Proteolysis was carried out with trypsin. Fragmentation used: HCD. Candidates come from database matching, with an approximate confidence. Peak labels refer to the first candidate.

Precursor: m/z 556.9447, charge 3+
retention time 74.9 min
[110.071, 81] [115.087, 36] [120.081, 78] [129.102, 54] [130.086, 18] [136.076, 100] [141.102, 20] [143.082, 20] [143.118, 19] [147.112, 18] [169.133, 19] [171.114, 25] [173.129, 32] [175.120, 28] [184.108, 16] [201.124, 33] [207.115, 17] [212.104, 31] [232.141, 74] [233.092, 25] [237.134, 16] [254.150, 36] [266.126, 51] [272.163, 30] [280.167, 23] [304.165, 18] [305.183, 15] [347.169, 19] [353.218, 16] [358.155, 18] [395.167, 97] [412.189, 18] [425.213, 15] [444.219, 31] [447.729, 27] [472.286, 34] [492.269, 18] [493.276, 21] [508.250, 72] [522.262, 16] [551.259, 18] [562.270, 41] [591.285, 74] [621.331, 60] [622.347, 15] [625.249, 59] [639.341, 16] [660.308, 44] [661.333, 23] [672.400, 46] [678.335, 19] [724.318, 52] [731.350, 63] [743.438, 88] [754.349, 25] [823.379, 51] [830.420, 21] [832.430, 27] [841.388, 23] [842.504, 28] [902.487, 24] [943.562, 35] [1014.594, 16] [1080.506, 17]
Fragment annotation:
147.112	y1 +K
305.183	y3 +SA
625.249	y5 +C(cam)C(cam)
724.318	y6 +V
266.126	b2 +(cam)-AH
395.167	b3 +E
508.250	b4 +I
621.331	b5 +L
832.430	b7 +PN
129.102	y1-18
130.086	y1-17
201.124	y2-17
551.259	p-17^3+
493.276	internal HEIL
110.071	imm H
Match: (cam)-AHEILPNLVC(cam)C(cam)SAK 0.65 or AH(cam)EILPNLVC(cam)C(cam)SAK 0.05
The peaks do not settle the modification site.